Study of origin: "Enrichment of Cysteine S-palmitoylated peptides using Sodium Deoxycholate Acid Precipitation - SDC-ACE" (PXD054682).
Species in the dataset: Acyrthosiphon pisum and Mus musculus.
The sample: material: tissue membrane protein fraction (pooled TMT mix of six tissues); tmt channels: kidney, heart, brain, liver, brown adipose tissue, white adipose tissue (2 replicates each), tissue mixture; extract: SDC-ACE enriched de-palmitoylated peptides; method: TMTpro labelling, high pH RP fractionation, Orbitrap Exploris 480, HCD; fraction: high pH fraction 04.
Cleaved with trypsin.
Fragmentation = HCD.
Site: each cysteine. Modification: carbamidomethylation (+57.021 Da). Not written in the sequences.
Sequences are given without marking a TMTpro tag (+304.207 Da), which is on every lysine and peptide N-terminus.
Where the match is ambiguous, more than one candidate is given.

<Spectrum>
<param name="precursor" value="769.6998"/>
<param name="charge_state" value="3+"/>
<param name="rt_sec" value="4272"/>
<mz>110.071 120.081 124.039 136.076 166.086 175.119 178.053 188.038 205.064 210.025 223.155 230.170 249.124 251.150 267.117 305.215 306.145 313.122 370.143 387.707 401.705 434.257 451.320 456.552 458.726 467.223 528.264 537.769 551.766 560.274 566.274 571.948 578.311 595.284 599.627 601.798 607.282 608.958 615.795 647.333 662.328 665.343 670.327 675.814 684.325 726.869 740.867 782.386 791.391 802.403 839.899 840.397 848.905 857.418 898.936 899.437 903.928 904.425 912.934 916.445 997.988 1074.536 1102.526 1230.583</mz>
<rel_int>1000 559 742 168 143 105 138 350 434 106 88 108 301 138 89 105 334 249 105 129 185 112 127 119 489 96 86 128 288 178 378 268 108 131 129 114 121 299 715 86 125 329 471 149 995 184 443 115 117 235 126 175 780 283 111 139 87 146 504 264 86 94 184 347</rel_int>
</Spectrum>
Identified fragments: 166.09 [y_1] | 313.12 [y_2] | 370.14 [y_3] | 434.26 [b_1] | 578.31 [b_3] | 665.34 [b_4] | 802.40 [b_5] | 401.71 [b_5 2+] | 916.45 [b_6] | 458.73 [b_6 2+] | 1102.53 [b_7] | 551.77 [b_7 2+] | 1230.58 [b_8] | 615.80 [b_8 2+] | 684.33 [b_9 2+] | 740.87 [b_10 2+] | 791.39 [b_11 2+] | 848.91 [b_12 2+] | 912.93 [b_13 2+] | 997.99 [b_15 2+] | 249.12 [y_2-CH4SO] | 306.15 [y_3-CH4SO] | 647.33 [b_4-H2O] | 607.28 [b_8-NH3 2+] | 675.81 [b_9-NH3 2+] | 782.39 [b_11-H2O 2+] | 839.90 [b_12-H2O 2+] | 840.40 [b_12-NH3 2+] | 903.93 [b_13-H2O 2+] | 904.43 [b_13-NH3 2+] | 1074.54 [a_7] | 205.06 [int. GM(+15.99)] | 223.16 [int. HI-CO] | 251.15 [int. HI] | 467.22 [int. HITD] | 110.07 [imm H] | 120.08 [imm F] | 305.22 [whole tag]
Proposed peptide: EGSSHNWQHITDQIGM(+15.99)F
How sure: very strong, 99%
Competing matches: none in contention
Molecular formula: C94[13C]7H148N26[15N]2O32S
Share of listed intensity explained: 68%
Bond coverage: 15 of 16
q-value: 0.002
Protein's organism: Mus musculus
Observed mass: 2306.078 Da
Order not fixed by the main ion series: G2-S3